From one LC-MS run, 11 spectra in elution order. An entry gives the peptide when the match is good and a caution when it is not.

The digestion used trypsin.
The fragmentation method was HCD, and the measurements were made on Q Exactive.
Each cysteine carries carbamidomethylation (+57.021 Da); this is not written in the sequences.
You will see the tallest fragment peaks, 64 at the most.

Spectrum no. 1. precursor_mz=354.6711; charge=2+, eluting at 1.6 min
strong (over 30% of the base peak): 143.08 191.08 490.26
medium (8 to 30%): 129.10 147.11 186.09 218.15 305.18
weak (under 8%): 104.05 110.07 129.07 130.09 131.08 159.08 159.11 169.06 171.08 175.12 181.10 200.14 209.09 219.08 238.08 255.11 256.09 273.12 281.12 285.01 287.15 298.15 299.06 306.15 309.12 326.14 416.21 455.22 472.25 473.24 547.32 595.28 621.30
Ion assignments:
m/z 147.11: y1 +K
m/z 218.15: y2 +A
m/z 305.18: y3 +S
m/z 490.26: y5 +GQ
m/z 621.30: y6 +M
m/z 219.08: b2 +SM
m/z 129.10: y1-H2O
m/z 130.09: y1-NH3
m/z 200.14: y2-H2O
m/z 416.21: y4-NH3
m/z 472.25: y5-H2O
m/z 473.24: y5-NH3
m/z 191.08: a2
m/z 131.08: int(SA-CO)
m/z 159.08: int(SA)
m/z 186.09: int(GQ)
m/z 255.11: int(GQS-H2O)
m/z 273.12: int(GQS)
m/z 104.05: immonium M
ID: SMGQSAK
Estimated probability: 90%
Other possibilities: none
From protein: Mir1 protein (DASC09_008540, A0AAV5QFU0); Residues the ladder does not order: G3-Q4

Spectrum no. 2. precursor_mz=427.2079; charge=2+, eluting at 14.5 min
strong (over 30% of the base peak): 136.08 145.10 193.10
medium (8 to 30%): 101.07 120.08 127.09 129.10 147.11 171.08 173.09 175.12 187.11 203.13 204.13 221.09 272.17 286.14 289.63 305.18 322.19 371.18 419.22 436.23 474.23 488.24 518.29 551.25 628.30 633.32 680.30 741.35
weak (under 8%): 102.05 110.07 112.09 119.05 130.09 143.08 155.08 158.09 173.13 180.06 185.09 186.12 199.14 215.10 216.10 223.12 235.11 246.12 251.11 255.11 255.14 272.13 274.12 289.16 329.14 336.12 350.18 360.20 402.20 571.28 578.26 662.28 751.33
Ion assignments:
m/z 147.11: y1 +K
m/z 204.13: y2 +G
m/z 305.18: y3 +T
m/z 419.22: y4 +N
m/z 518.29: y5 +V
m/z 633.32: y6 +D
m/z 221.09: b2 +GY
m/z 336.12: b3 +D
m/z 129.10: y1-H2O
m/z 130.09: y1-NH3
m/z 186.12: y2-H2O
m/z 187.11: y2-NH3
m/z 402.20: y4-NH3
m/z 193.10: a2
m/z 329.14: int(DVN)
m/z 136.08: immonium Y
ID: GYDVNTGK
Estimated probability: 95%
Other possibilities: none
Residues the ladder does not order: G1-Y2

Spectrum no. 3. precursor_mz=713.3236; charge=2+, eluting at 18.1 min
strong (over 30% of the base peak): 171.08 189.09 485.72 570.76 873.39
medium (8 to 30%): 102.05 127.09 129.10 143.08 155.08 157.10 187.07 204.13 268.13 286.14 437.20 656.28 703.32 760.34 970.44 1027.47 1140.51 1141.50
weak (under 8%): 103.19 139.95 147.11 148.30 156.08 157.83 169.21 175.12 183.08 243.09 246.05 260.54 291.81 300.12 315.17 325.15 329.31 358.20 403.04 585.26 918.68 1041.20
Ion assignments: none made
ID: no peptide assigned

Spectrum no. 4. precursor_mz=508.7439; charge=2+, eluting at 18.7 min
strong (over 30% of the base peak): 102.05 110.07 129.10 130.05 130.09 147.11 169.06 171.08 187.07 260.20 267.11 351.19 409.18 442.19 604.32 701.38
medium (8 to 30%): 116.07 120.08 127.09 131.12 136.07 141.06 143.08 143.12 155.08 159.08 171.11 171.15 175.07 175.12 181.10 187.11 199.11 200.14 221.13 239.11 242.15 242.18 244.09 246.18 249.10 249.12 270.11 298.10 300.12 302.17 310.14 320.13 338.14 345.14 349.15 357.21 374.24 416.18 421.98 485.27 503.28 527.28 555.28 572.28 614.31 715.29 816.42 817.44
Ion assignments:
m/z 147.11: y1 +K
m/z 260.20: y2 +I
m/z 374.24: y3 +N
m/z 503.28: y4 +E
m/z 604.32: y5 +T
m/z 701.38: y6 +P
m/z 351.19: y6(2+)
m/z 187.07: b2 +EG
m/z 129.10: y1-H2O
m/z 130.09: y1-NH3
m/z 242.18: y2-H2O
m/z 357.21: y3-NH3
m/z 485.27: y4-H2O
m/z 169.06: b2-H2O
m/z 298.10: b3-H2O
m/z 102.05: a1
m/z 159.08: a2
m/z 171.11: int(PT-CO)
m/z 181.10: int(PT-H2O)
m/z 199.11: int(PT)
m/z 244.09: int(EN)
m/z 345.14: int(TEN)
m/z 442.19: int(PTEN)
m/z 555.28: int(PTENI)
ID: EGEPTENIK
Estimated probability: 90%
Other possibilities: none
Residues the ladder does not order: E1-G2

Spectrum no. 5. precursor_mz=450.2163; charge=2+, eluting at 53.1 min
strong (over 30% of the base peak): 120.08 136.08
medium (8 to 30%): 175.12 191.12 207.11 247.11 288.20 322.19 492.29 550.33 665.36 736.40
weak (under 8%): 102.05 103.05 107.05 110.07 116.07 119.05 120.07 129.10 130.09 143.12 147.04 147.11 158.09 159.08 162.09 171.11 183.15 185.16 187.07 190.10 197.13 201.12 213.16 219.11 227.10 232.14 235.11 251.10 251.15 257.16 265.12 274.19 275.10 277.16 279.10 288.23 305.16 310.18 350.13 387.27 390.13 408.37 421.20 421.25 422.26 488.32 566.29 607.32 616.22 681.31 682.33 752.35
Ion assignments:
m/z 175.12: y1 +R
m/z 274.19: y2 +V
m/z 421.25: y3 +F
m/z 752.35: y6 +SDE
m/z 235.11: b2 +FS
m/z 350.13: b3 +D
m/z 158.09: y1-NH3
m/z 257.16: y2-NH3
m/z 207.11: a2
m/z 102.05: immonium E
m/z 120.08: immonium F
ID: FSDEFVR
Estimated probability: 70%
Other possibilities: none
Probably co-isolated: YADYLVR, 2+, precursor 450.23. Ions: y3 387.27, y4 550.33, y5 665.36, y6 736.40

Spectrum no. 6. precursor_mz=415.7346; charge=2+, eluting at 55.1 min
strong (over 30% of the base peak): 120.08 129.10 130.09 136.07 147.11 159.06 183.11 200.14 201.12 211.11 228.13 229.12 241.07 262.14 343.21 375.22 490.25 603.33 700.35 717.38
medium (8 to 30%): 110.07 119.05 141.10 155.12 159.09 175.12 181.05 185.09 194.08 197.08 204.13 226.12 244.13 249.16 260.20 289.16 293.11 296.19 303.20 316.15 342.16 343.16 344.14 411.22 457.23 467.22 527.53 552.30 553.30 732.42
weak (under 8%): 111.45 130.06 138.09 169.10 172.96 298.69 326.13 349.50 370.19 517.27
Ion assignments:
m/z 147.11: y1 +K
m/z 262.14: y2 +D
m/z 375.22: y3 +L
m/z 490.25: y4 +D
m/z 603.33: y5 +I
m/z 717.38: y6 +N
m/z 228.13: b2 +LN
m/z 129.10: y1-H2O
m/z 130.09: y1-NH3
m/z 244.13: y2-H2O
m/z 700.35: y6-NH3
m/z 211.11: b2-NH3
m/z 552.30: b5-NH3
m/z 200.14: a2
m/z 201.12: int(ID-CO)
m/z 229.12: int(ID)
m/z 343.16: int(NID)
m/z 344.14: int(DLD)
ID: LNIDLDK
Estimated probability: 95%
Other possibilities: none
Residues the ladder does not order: none

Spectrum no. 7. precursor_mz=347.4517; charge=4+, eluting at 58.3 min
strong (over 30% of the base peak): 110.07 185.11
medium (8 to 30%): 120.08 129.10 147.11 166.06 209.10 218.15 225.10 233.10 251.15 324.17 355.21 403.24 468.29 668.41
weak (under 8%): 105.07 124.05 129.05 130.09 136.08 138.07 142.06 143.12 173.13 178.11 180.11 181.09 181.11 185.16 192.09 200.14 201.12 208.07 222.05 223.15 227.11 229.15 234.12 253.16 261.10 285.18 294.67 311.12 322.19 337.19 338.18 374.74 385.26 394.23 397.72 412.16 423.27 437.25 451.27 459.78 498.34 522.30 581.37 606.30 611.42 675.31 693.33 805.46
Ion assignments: none made
ID: unknown

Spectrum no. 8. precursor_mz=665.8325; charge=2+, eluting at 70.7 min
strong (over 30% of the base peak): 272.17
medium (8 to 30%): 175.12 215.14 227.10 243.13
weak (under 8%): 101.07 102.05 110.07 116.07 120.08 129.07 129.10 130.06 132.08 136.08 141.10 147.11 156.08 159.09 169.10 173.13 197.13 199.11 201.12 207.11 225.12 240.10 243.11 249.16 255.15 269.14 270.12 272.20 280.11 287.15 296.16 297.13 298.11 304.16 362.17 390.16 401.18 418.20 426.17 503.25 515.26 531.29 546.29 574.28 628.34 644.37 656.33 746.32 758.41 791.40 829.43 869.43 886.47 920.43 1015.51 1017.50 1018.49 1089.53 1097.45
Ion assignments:
m/z 175.12: y1 +R
m/z 272.17: y2 +P
m/z 515.26: y5 +AGD
m/z 628.34: y6 +L
m/z 791.40: y7 +Y
m/z 1017.50: y9 +PE
m/z 243.13: b2 +EI
m/z 255.15: y2-NH3
m/z 225.12: b2-H2O
m/z 296.16: b3-H2O
m/z 869.43: b8-H2O
m/z 102.05: a1
m/z 215.14: a2
m/z 101.07: int(AG-CO)
m/z 129.07: int(AG)
m/z 141.10: int(AP-CO)
m/z 169.10: int(AP)
m/z 199.11: int(PE-CO)
m/z 227.10: int(PE)
m/z 390.16: int(PEY)
m/z 503.25: int(PEYL)
m/z 574.28: int(PEYLA)
m/z 136.08: immonium Y
ID: EIAPEYLAGDPR
Estimated probability: 90%
Other possibilities: none
Residues the ladder does not order: E1-I2, P4-E5, A8-D10

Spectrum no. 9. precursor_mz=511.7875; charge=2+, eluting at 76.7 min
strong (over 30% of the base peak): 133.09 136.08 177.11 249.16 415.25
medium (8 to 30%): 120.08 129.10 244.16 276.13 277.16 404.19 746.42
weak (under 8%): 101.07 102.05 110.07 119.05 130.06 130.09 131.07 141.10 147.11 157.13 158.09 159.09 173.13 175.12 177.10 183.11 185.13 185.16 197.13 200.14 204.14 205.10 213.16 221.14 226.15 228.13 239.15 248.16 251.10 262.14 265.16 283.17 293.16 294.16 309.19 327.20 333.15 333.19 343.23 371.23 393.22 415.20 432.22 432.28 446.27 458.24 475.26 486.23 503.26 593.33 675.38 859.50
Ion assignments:
m/z 147.11: y1 +K
m/z 244.16: y2 +P
m/z 343.23: y3 +V
m/z 675.38: y6 +GFQ
m/z 746.42: y7 +A
m/z 859.50: y8 +L
m/z 277.16: b2 +YL
m/z 129.10: y1-H2O
m/z 130.09: y1-NH3
m/z 226.15: y2-H2O
m/z 249.16: a2
m/z 276.13: int(AGF)
m/z 333.15: int(GFQ)
m/z 404.19: int(AGFQ)
m/z 432.22: int(GFQV)
m/z 101.07: immonium Q
m/z 120.08: immonium F
m/z 136.08: immonium Y
ID: YLAGFQVPK
Estimated probability: 85%
Other possibilities: none
Residues the ladder does not order: G4-Q6

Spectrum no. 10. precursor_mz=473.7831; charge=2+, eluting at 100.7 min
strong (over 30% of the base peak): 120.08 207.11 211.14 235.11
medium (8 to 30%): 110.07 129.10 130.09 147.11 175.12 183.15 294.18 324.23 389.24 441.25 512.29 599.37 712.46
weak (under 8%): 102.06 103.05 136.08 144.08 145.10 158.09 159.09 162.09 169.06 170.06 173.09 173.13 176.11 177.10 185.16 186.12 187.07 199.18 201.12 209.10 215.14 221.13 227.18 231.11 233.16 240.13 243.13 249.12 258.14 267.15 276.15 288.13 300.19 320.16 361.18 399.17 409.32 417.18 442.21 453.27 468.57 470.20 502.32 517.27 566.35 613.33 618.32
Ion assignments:
m/z 147.11: y1 +K
m/z 276.15: y2 +E
m/z 389.24: y3 +I
m/z 502.32: y4 +L
m/z 599.37: y5 +P
m/z 300.19: y5(2+)
m/z 712.46: y6 +L
m/z 235.11: b2 +SF
m/z 129.10: y1-H2O
m/z 130.09: y1-NH3
m/z 258.14: y2-H2O
m/z 207.11: a2
m/z 183.15: int(LP-CO)
m/z 199.18: int(LI-CO)
m/z 211.14: int(LP)
m/z 215.14: int(IE-CO)
m/z 227.18: int(LI)
m/z 243.13: int(IE)
m/z 324.23: int(LPL)
m/z 453.27: int(PLIE)
m/z 102.06: immonium E
m/z 120.08: immonium F
ID: SFLPLIEK
Estimated probability: 95%
Other possibilities: none
Residues the ladder does not order: S1-F2

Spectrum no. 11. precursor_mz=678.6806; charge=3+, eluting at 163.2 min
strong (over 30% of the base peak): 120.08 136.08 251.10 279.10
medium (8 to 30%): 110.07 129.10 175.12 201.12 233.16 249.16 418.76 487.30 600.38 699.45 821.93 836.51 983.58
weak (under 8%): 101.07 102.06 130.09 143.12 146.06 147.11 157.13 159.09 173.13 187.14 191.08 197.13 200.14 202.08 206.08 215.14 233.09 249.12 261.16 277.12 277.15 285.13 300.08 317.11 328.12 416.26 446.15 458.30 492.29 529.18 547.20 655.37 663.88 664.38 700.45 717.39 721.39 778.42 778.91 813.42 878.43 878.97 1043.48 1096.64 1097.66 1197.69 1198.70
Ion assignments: none made
ID: unknown